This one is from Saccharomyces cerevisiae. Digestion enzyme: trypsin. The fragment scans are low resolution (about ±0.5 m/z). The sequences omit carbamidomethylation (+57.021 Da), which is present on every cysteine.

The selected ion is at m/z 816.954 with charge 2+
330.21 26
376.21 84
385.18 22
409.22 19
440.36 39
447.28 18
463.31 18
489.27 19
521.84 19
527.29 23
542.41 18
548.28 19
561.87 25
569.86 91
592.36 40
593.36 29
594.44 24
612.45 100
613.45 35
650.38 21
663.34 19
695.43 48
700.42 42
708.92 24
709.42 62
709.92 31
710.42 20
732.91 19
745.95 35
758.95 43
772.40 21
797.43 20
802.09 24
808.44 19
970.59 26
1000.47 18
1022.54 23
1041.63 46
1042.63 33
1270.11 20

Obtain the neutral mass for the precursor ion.
1631.893 Da, i.e. (m/z − 1.00728) × 2.

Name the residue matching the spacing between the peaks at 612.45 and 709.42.
The observed gap, 96.97, agrees with the residue mass of proline (P), 97.05.

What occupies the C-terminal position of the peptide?
It is valine (V).

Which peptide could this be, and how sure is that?
KVVITAPSSSAPMFVV
How sure: confident, 99%
Could also be: none found

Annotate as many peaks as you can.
{"612.45": "b6", "569.86": "b12²⁺", "709.42": "b7", "1041.63": "b11", "592.36": "y5", "440.36": "b4", "613.45": "b6 13C", "1042.63": "b11 13C", "970.59": "b10", "708.92": "b14²⁺", "663.34": "y6"}